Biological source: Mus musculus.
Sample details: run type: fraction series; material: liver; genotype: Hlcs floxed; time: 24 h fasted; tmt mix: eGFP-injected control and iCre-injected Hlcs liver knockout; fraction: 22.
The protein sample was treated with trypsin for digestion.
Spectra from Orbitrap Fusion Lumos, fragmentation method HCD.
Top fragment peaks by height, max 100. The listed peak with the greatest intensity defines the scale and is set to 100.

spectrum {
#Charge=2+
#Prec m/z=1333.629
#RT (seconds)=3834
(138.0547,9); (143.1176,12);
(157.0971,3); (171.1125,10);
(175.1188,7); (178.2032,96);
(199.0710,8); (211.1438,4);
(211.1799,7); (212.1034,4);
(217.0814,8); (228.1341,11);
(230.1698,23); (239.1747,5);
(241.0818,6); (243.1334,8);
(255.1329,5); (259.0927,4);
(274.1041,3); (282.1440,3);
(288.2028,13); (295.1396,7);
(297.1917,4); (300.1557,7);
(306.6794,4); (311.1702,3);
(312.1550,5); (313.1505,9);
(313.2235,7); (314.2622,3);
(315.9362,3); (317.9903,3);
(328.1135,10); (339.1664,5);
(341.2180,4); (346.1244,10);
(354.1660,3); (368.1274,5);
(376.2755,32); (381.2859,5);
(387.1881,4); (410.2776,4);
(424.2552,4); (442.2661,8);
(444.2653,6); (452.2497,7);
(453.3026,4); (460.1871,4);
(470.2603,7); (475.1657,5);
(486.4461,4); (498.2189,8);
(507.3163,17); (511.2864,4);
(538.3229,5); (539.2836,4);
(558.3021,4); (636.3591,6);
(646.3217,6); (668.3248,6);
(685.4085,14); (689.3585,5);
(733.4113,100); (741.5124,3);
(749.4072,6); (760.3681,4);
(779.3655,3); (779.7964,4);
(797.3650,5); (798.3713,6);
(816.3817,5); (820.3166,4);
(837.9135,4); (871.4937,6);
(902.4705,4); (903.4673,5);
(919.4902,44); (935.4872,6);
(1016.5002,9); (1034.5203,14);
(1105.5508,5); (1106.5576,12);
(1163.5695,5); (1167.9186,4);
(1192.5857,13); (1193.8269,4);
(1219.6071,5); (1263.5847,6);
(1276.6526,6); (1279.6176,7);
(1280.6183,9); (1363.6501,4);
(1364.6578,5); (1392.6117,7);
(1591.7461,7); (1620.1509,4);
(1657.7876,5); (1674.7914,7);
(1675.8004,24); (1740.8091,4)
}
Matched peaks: 376.28 y1 +K[TMT6plex], 507.32 y2 +M, 636.36 y3 +E, 733.41 y4 +P, 919.49 y5 +W, 1034.52 y6 +D, 1105.55 y7 +A, 1192.59 y8 +S, 1279.62 y9 +S, 171.11 b2 +GL, 228.13 b3 +G, 341.22 b4 +L, 470.26 b5 +E, 902.47 y5-NH3, 1016.50 y6-H2O, 1674.79 y13-CH4SO, 452.25 b5-H2O, 539.28 b6-H2O, 668.32 b7-H2O, 797.37 b8-H2O, 143.12 a2, 313.22 a4, 442.27 a5, 274.10 SAD internal, 282.14 GLE-H2O internal, 295.14 PSQ-H2O internal, 300.16 GLE internal, 313.15 PSQ internal, 328.11 ESE-H2O internal, 346.12 ESE internal, 387.19 GLES internal, 460.19 PSQM[Oxidation] internal, 475.17 ESEE internal, 230.17 tag ion, 1280.62 y9+i
Candidate: GLGLESEELPSQM[Oxidation]SSADWPEMK[TMT6plex]
Probability: 98%
Modifications: oxidation on M13 and a TMT 6/10/11-plex tag on K22 | Calculated mass: 2665.2454 Da | Explained intensity: 49% | Bond coverage: 13 of 21 | Protein: Alpha-methylacyl-CoA racemase (Amacr, O09174) | Residues: 246-267 | Neutral mass: 2665.243 Da